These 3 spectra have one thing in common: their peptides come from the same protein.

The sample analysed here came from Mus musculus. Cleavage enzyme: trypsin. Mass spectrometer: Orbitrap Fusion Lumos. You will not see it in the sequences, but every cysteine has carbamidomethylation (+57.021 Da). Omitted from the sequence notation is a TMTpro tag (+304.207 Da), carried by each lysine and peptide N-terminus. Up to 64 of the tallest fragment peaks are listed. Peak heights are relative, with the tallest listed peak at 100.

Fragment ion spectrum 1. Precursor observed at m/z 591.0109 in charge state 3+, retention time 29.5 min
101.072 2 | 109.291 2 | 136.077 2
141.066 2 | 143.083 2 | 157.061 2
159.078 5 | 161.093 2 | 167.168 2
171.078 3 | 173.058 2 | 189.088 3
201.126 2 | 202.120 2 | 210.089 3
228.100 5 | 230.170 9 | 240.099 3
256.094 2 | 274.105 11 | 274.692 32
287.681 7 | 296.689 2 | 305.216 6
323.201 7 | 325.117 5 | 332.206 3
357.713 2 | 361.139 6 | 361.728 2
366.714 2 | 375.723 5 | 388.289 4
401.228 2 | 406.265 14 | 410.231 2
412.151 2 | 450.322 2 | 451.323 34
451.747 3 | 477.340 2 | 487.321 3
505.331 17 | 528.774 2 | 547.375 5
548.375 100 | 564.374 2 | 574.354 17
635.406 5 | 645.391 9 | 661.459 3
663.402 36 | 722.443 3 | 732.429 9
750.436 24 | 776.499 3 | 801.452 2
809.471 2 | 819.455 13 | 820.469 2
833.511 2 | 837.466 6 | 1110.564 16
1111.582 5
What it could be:
1. TVSASSTGDLPK, probability 99%
Ion assignments: {"internal-SA-H2O": 141.07, "internal-SA": 159.08, "internal-ST-CO": 161.09, "internal-ST-H2O": 171.08, "internal-GD": 173.06, "internal-ST": 189.09, "internal-TGD-H2O": 256.09, "internal-TGD": 274.11, "y2^2+": 274.69, "whole tag": 305.22, "internal-STGD": 361.14, "b1": 406.27, "y1": 451.32, "a2": 477.34, "b2-H2O": 487.32, "b2": 505.33, "y2": 548.38, "a3": 564.37, "b3-H2O": 574.35, "a4": 635.41, "b4-H2O": 645.39, "y3": 661.46, "b4": 663.40, "a5": 722.44, "b5-H2O": 732.43, "b5": 750.44, "a6": 809.47, "b6-H2O": 819.46, "y5": 833.51, "b6": 837.47, "b9": 1110.56}

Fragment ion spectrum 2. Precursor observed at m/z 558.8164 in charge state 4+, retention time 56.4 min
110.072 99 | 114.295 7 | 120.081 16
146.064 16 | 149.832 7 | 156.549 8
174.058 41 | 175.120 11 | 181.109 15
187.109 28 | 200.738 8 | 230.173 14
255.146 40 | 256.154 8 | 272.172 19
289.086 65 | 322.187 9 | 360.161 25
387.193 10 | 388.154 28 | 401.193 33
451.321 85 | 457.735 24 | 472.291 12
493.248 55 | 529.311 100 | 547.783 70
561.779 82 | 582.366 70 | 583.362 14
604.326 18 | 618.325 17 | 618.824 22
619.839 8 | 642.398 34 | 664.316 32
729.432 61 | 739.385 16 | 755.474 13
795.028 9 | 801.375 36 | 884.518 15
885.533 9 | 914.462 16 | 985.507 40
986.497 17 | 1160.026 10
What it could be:
1. DEDHIAHIIELLGSIPR, probability 99%
Ion assignments: {"imm H": 110.07, "y1": 175.12, "y2-NH3": 255.15, "y5-H2O^2+": 256.15, "y2": 272.17, "internal-HIA": 322.19, "b4^2+": 401.19, "b5^2+": 457.74, "y4": 472.29, "b6^2+": 493.25, "y5": 529.31, "b7^2+": 561.78, "b8^2+": 618.33, "b8^2+ iso1": 618.82, "y6": 642.40, "b3": 664.32, "b10^2+": 739.39, "y7": 755.47, "b4": 801.38, "y8": 884.52, "b5": 914.46, "b6": 985.51}

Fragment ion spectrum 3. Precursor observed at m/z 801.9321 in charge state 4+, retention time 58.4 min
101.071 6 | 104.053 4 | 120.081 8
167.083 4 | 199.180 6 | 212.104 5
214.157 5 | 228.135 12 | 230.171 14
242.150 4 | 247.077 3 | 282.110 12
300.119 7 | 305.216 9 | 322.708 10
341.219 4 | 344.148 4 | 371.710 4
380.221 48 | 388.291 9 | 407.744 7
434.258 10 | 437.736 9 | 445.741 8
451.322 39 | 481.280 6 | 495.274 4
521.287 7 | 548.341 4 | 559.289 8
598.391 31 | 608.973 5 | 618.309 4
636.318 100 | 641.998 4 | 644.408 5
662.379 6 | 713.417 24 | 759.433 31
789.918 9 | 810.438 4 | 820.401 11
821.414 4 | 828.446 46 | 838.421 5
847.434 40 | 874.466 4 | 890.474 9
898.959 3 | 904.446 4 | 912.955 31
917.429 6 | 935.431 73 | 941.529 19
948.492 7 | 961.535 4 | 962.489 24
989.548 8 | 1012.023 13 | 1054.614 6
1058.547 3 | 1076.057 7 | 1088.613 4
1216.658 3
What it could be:
1. ESDPSDPNKDMVVQLIDDFK, probability 99%
Ion assignments: {"imm Q": 101.07, "imm M": 104.05, "imm F": 120.08, "internal-PN": 212.10, "internal-QL-CO": 214.16, "internal-VQ": 228.14, "internal-QL": 242.15, "internal-DM": 247.08, "internal-SDP-H2O": 282.11, "internal-SDP": 300.12, "whole tag": 305.22, "internal-VQL": 341.22, "internal-IDD": 344.15, "b1": 434.26, "y1": 451.32, "b2": 521.29, "internal-KD": 548.34, "y2": 598.39, "b3-H2O": 618.31, "b3": 636.32, "internal-PNK": 644.41, "internal-NKD": 662.38, "y3": 713.42, "internal-DPNK": 759.43, "b9^2+": 789.92, "y4-H2O": 810.44, "b5": 820.40, "y4": 828.45, "b10-H2O^2+": 838.42, "b10^2+": 847.43, "internal-PNKDM": 890.47, "b11-NH3^2+": 904.45, "b11^2+": 912.96, "b6-H2O": 917.43, "b6": 935.43, "y5": 941.53, "b12^2+": 962.49, "internal-PNKDMV": 989.55, "b13^2+": 1012.02, "y6": 1054.61, "b14^2+": 1076.06}

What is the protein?
SRSF protein kinase 2 (Srpk2, O54781).

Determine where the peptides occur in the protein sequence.
ESDPSDPNKDMVVQLIDDFK (132-151), TVSASSTGDLPK (485-496), DEDHIAHIIELLGSIPR (588-604).

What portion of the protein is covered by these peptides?
Of 681 residues, they cover 49 (7%).